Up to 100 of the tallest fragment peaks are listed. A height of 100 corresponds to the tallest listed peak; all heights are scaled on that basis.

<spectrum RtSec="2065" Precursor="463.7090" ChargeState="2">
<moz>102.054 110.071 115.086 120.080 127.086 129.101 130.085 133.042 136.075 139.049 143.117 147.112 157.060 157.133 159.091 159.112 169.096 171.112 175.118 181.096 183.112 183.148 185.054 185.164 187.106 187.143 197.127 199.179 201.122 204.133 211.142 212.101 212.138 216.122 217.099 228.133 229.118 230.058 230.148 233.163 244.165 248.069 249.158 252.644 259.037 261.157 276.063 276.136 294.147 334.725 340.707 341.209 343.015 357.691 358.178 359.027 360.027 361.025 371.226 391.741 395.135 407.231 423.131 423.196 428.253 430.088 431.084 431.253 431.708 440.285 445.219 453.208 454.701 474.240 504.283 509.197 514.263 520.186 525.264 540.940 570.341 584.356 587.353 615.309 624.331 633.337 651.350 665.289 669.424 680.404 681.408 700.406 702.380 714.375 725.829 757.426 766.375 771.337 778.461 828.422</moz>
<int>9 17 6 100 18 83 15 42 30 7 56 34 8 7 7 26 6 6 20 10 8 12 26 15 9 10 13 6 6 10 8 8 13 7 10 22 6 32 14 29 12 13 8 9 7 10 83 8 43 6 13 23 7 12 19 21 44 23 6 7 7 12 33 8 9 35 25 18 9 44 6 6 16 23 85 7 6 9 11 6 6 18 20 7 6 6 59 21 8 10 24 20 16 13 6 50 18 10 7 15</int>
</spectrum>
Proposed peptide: C[+57.0215]DFPIM[+15.9949]K
Certainty: very strong
PTMs: carbamidomethylation on C1 and oxidation on M6
Chemical formula: C40H63N9O12S2
Calculated mass: 925.4038 Da
Mass error: -0.3 ppm
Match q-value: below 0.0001
Protein match: Lactoylglutathione lyase (GLO1, Q04760)
Protein positions: 61-67
Neutral mass: 925.403 Da
Order not fixed by the main ion series: none
Marked peaks: y1+ at 147.112; y2+ at 294.147; y3+ at 407.231; y4+ at 504.283; y4++ at 252.644; y5+ at 651.350; y6+ at 766.375; b2+ at 276.063; b3+ at 423.131; b4+ at 520.186; y1-H2O+ at 129.101; y1-NH3+ at 130.085; y2-CH4SO+ at 230.148; y2-H2O+ at 276.136; y4-CH4SO+ at 440.285; y5-CH4SO+ at 587.353; y6-CH4SO+ at 702.380; a1+ at 133.042; a2+ at 248.069; a3+ at 395.135; precursor-CH4SO++ at 431.708; precursor-H2O++ at 454.701; int PIM[+15.9949] at 358.178; imm. F at 120.080

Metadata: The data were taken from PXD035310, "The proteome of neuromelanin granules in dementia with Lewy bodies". The biological material was derived from Homo sapiens. Protease used: trypsin. The peptide ions were fragmented by HCD; the mass spectrometer was Orbitrap Fusion Lumos.